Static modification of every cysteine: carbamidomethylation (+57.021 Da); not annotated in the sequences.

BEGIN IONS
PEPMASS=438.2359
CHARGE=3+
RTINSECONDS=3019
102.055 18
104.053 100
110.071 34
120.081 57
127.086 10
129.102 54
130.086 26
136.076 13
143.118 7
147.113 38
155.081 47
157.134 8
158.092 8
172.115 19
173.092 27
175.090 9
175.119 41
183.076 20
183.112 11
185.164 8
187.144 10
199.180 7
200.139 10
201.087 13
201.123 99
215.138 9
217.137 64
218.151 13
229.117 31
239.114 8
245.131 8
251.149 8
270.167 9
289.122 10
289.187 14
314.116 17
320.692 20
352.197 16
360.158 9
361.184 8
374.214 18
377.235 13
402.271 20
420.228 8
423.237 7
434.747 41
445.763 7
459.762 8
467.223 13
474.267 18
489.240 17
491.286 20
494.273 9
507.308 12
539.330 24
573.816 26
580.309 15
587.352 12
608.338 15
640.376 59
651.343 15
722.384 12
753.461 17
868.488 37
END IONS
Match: EAMIDITHLAAK
Estimated confidence: very high
Molecular formula: C57H97N15O18S | Theoretical neutral mass: 1311.6857 Da | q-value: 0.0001 | Precursor neutral mass: 1311.686 Da | Residues whose order the peaks leave open: E1-A2
Identified fragments:
  102.055 a1
  104.053 immonium M
  110.071 immonium H
  129.102 y1-H2O
  130.086 y1-NH3
  147.113 y1
  173.092 a2
  183.076 b2-H2O
  187.144 internal IT-CO
  200.139 y2-H2O
  201.087 b2
  201.123 y2-NH3
  215.138 internal IT
  217.137 internal MI-CO
  218.151 y2
  229.117 internal ID
  239.114 internal TH
  245.131 internal MI
  251.149 internal HL
  270.167 y5^2
  289.187 y3
  314.116 b3-H2O
  320.692 y6^2
  352.197 internal ITH
  360.158 internal MID
  377.235 y7^2
  402.271 y4
  423.237 internal THLA
  434.747 y8^2
  467.223 internal DITH
  491.286 y9^2
  539.330 y5
  640.376 y6
  753.461 y7
  868.488 y8

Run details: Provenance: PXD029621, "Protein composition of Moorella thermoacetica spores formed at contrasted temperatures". The sample comes from Moorella thermoacetica ATCC 39073. Sample conditions: strain: ATCC 39073; material: spores; treatment: sporulation at 55 °C; medium: meat liver agar; extract: total spore protein extract. Enzyme: trypsin. Precursors were fragmented using HCD; instrument: Exactive Plus.